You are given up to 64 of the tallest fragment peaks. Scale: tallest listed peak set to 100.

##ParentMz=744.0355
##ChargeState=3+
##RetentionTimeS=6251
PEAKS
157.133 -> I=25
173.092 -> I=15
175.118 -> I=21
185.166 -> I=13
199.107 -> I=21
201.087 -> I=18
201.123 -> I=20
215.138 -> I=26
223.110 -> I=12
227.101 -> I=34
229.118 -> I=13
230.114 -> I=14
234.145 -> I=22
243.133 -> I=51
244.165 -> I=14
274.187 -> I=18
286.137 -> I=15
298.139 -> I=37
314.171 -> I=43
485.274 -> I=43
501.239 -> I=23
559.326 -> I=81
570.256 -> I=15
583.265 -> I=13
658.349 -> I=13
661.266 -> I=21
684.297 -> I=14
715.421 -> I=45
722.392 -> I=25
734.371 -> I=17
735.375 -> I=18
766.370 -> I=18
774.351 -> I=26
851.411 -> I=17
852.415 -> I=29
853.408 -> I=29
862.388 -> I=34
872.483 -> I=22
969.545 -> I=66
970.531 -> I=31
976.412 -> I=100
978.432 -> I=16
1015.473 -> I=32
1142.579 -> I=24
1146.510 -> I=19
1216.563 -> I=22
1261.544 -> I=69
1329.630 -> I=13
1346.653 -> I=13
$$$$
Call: RTAGDC(+57.02)LSDIGDPEAIPAMIK
ID confidence: probable, 90%
Not ruled out: none close
Modifications: carbamidomethylation on C6; Molecular formula: C93H156N26O33S2; Calculated monoisotopic mass: 2229.0770 Da; Precursor error: +3.5 ppm; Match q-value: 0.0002; Protein: Lyase (BATR1942_08790, A0ABM5LXT6); Location: 283-303; Species: Bacillus atrophaeus; Order not fixed by the main ion series: R1-D5, S8-D9, I10-G11, E14-I16, P17-K21
Fragment annotation:
230.114 → internal TAG
286.137 → internal DIG
298.139 → internal PEA
314.171 → internal EAI
485.274 → y9++
501.239 → b5
559.326 → y5
661.266 → b6
774.351 → b7
872.483 → y8
969.545 → y9
976.412 → b9
1146.510 → b11
1261.544 → b12

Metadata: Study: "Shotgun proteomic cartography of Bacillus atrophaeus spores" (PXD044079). This one is from Bacillus atrophaeus ATCC 9372. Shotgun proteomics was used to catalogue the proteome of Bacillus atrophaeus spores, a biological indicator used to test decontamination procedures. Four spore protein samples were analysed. Sample details: strain: ATCC 9372; material: spores; extract: SDS-PAGE single band, trypsin digest. Enzymatic digestion was performed using trypsin. Which instrument? Q Exactive HF.